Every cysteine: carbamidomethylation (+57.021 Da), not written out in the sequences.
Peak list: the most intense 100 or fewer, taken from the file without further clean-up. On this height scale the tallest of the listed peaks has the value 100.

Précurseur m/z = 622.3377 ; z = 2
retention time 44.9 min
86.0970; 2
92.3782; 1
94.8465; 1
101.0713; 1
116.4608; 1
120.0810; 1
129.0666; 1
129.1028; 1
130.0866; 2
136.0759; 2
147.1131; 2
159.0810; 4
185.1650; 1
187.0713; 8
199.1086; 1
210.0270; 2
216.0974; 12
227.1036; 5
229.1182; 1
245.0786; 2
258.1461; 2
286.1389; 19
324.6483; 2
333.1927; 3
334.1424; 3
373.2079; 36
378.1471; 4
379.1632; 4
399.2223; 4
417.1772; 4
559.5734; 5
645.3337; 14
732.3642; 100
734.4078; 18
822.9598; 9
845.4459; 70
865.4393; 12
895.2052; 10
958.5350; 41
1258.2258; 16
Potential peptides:
  DAVLLSGGPTWK 0.99
Modifications: none; Elemental formula: C57H90N14O17; Monoisotopic mass: 1242.6608 Da; Precursor error: +0.0 ppm; Share of listed intensity explained: 64%; Stretches of unproven order: D1-A2, G7-T10
Fragment annotation:
- imm L/I, 86.0970
- y1-H2O, 129.1028
- y1-NH3, 130.0866
- y1, 147.1131
- b2, 187.0713
- int PT, 199.1086
- a3, 258.1461
- b3, 286.1389
- y2, 333.1927
- b4, 399.2223
- y6, 645.3337
- y7, 732.3642
- y8, 845.4459
- y9, 958.5350

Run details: Proteolysis was carried out with trypsin. The peptides were measured on Q Exactive.